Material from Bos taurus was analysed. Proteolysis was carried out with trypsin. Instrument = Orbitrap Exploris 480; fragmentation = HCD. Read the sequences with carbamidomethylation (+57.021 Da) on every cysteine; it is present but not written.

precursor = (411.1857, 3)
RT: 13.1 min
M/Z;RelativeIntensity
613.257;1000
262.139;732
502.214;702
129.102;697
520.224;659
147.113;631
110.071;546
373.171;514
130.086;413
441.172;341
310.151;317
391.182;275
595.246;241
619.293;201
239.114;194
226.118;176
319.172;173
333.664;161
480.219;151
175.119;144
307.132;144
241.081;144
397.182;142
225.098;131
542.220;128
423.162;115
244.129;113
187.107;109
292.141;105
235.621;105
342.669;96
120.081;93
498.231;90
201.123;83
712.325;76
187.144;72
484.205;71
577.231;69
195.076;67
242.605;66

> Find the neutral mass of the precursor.
The value is 1230.535 Da, the product of (m/z − 1.00728) and 3.

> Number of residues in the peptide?
11 residues in total.

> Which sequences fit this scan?
ATHSTDVEEDK
Confidence: confident

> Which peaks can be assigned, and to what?
y1 = 147.113, y2 = 262.139, y3 = 391.182, y4 = 520.224, y5 = 619.293, b3 = 310.151, b4 = 397.182, b5 = 498.231, b6 = 613.257, b6^2+ = 307.132, b7 = 712.325, y1-18 = 129.102, y1-17 = 130.086, y2-18 = 244.129, y3-18 = 373.171, y4-18 = 502.214, b3-18 = 292.141, b5-18 = 480.219, b6-18 = 595.246, internal-HS = 225.098, internal-TH = 239.114, internal-HSTD = 441.172, imm(H) = 110.071

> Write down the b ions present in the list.
b3, b4, b5, b6 and b7.

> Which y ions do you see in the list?
y1, y2, y3, y4 and y5.